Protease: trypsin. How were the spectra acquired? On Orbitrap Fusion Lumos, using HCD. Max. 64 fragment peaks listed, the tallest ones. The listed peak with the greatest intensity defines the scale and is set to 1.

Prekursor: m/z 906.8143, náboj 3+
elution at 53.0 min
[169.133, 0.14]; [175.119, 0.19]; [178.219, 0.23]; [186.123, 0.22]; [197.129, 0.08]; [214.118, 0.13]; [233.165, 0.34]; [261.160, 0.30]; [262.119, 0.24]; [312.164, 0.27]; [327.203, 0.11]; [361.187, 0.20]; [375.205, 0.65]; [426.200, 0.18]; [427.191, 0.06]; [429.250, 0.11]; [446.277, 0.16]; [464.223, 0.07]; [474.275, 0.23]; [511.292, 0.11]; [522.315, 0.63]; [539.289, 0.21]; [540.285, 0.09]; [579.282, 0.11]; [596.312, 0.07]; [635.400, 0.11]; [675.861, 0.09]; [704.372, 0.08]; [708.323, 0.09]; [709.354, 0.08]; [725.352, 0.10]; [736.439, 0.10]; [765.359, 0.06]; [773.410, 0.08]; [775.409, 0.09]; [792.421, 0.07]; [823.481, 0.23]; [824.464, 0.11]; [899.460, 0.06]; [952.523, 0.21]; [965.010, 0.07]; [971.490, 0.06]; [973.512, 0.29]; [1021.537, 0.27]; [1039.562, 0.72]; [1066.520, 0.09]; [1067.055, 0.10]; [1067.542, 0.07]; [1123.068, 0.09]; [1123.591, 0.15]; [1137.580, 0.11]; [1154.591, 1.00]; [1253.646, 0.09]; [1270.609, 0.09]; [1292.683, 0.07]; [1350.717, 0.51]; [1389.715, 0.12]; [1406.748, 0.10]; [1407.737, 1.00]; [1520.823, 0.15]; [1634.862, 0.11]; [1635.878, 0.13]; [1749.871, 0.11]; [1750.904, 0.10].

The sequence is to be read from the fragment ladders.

The precursor ion at m/z 906.8143 carries charge 3+, so its neutral mass is 2717.421 Da.

y ladder as read from the C-terminus, with water plus a proton (19.018) as the base:
y1 175.119: +156.101 = R
y 522.315: +347.196 = a gap (residues unknown)
y 635.400: +113.085 = L/I
y 736.439: +101.039 = T
y 823.481: +87.042 = S
y 952.523: +129.042 = E
y 1039.562: +87.039 = S
y 1154.591: +115.029 = D
y 1253.646: +99.055 = V
y 1350.717: +97.071 = P
y 1407.737: +57.020 = G
y 1520.823: +113.086 = L/I
y 1634.862: +114.039 = N
y 1749.871: +115.009 = D
From the last y ion to the intact peptide (MH+): 968.56 = a gap (residues unknown)

From the N-terminus, the b series, with one proton (1.007) as its origin:
b2 261.160: +260.153 = a gap consistent with F + L/I
b3 375.205: +114.045 = N
b4 474.275: +99.070 = V
b 773.410: +299.135 = a gap (residues unknown)

b 773.410 plus y 1749.871 differs from the neutral mass plus two protons by 196.15 = a gap (residues unknown)

What the steps support is <gap 260.153>NV<gap 299.135><gap 196.15>DNLGPVDSESTL<gap 347.196>R; they leave the rest open. Any L could be I.

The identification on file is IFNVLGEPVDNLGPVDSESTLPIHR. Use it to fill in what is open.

The gap of 260.153 is IF, calculated 260.152.
The gap of 299.135 is LGE, calculated 299.148.
The gap of 196.15 is PV, calculated 196.121.
The gap of 347.196 is PIH, calculated 347.196.
The peptide's calculated mass is 2717.402 Da.

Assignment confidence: 90%
Annotated peaks:
| m/z | ion |
|---|---|
| 169.133 | PV-CO internal |
| 175.119 | y1 |
| 186.123 | NV-CO internal |
| 197.129 | PV internal |
| 214.118 | NV internal |
| 233.165 | a2 |
| 261.160 | b2 |
| 262.119 | FN internal |
| 327.203 | NVL internal |
| 361.187 | FNV internal |
| 375.205 | b3 |
| 426.200 | PVDN internal |
| 446.277 | a4 |
| 474.275 | b4 |
| 522.315 | y4 |
| 635.400 | y5 |
| 675.861 | y12^2+ |
| 704.372 | y13^2+ |
| 736.439 | y6 |
| 773.410 | b7 |
| 823.481 | y7 |
| 952.523 | y8 |
| 973.512 | y18^2+ |
| 1021.537 | y9-H2O |
| 1039.562 | y9 |
| 1066.520 | y20^2+ |
| 1067.542 | b10-NH3 |
| 1123.068 | y21^2+ |
| 1154.591 | y10 |
| 1253.646 | y11 |
| 1350.717 | y12 |
| 1389.715 | y13-H2O |
| 1407.737 | y13 |
| 1520.823 | y14 |
| 1634.862 | y15 |
| 1635.878 | y15 M+1 |
| 1749.871 | y16 |